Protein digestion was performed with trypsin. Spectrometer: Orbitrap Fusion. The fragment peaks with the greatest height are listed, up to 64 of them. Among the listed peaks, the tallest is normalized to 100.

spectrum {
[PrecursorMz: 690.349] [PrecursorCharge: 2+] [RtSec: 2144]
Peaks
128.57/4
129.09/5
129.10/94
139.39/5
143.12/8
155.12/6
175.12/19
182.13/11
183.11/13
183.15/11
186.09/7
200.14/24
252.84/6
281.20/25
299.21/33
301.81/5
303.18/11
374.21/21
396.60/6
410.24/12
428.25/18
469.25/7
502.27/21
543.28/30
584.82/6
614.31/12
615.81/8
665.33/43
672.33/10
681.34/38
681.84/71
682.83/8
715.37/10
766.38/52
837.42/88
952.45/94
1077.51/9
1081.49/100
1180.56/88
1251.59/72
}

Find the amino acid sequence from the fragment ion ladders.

For precursor m/z 690.349 and charge 2+: neutral mass 1378.683 Da.

From a start of water plus a proton (19.018), the y ions read from the C-terminal end:
y1 175.12: +156.10 = R
y 303.18: +128.06 = possibly Q, or A + G (order not shown)
y 374.21: +71.03 = A
y 502.27: +128.06 = Q
y 665.33: +163.06 = Y
y 766.38: +101.05 = T
y 837.42: +71.04 = A
y 952.45: +115.03 = D
y 1081.49: +129.04 = E
y 1180.56: +99.07 = V
y 1251.59: +71.03 = A
Spacing between the final y ion and MH+: 128.10 = K

b-ion ladder, read starting at the N-terminus, from a single proton (1.007):
b2 200.14: +199.13 = possibly A + K (order not shown)
b3 299.21: +99.07 = V
b4 428.25: +129.04 = E
b5 543.28: +115.03 = D
b6 614.31: +71.03 = A
b 1077.51: +463.20 = an unresolved gap
From the last b ion up to MH+ less water: 284.17 = possibly Q + R (order not shown)

What the steps support is KAVEDATYQA<128.06>R; they leave the rest open.

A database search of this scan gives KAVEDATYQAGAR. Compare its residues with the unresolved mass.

128.06 Da is GA, whose residues add up to 128.059.
Its calculated mass is 1378.684 Da, and the precursor gives 1378.683.

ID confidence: 99%
Ions assigned:
175.12,y1
182.13,b2-H2O
183.11,b2-NH3
200.14,b2
281.20,b3-H2O
299.21,b3
303.18,y3
374.21,y4
410.24,b4-H2O
428.25,b4
502.27,y5
543.28,b5
614.31,b6
665.33,y6
681.34,precursor-H2O^2
681.84,precursor-NH3^2
766.38,y7
837.42,y8
952.45,y9
1077.51,b10
1081.49,y10
1180.56,y11
1251.59,y12